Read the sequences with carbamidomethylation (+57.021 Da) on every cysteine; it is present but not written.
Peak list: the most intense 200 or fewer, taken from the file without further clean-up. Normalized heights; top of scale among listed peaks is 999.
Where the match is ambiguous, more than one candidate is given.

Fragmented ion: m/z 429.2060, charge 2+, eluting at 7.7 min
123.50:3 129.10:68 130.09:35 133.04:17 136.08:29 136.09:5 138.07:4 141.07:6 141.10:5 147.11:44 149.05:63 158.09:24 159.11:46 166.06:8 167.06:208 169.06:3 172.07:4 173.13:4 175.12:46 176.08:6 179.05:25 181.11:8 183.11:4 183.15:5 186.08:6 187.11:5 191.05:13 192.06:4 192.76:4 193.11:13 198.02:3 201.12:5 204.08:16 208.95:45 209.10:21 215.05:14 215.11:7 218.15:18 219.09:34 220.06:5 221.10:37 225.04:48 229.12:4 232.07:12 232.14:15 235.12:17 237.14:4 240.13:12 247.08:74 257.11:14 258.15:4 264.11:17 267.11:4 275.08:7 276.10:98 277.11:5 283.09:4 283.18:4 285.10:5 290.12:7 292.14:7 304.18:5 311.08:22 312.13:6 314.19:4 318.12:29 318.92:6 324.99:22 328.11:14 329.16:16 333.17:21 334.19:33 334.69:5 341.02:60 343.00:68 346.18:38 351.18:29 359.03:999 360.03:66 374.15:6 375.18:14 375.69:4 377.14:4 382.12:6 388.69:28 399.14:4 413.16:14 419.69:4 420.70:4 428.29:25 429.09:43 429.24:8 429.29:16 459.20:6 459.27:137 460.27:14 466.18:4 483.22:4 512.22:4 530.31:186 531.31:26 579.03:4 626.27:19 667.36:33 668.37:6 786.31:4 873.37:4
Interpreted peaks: y1 175.12 | y2 232.14 | y3 346.18 | y4 459.27 | y5 530.31 | y6 667.36 | y6(2+) 334.19 | b1 191.05 | b2 328.11 | b3 399.14 | b5 626.27 | y1-NH3 158.09 | y2-NH3 215.11 | y3-NH3 329.16 | b2-CH4SO 264.11 | parent-NH3(2+) 420.70 | y6(2+) 13C 334.69 | y4 13C 460.27 | y5 13C 531.31 | y6 13C 668.37
Ranking: {"[+43.0058]-M[+15.9949]HAINGR": 0.90}
Formula: C33H56N14O11S | Precursor error: +0.1 ppm | Explained intensity: 20% | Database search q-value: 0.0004 | Protein's organism: Homo sapiens | Precursor neutral mass: 856.397 Da | Stretches of unproven order: none

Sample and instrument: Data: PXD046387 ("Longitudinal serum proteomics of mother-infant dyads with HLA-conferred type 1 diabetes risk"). This sample is of Homo sapiens origin. Serum proteomes were profiled longitudinally in mother-infant dyads with HLA-conferred type 1 diabetes susceptibility, where infants were weaned to extensively hydrolyzed or regular infant formula. Maternal samples were taken in pregnancy, at delivery and postpartum, and infant samples from cord blood onward, to study feeding effects, dyad correlations and perinatal and age-related changes. Conditions of this sample: material: serum; clinical group: HLA-conferred type 1 diabetes risk. Proteolysis: trypsin. Spectra were acquired by HCD fragmentation; the instrument was Q Exactive HF.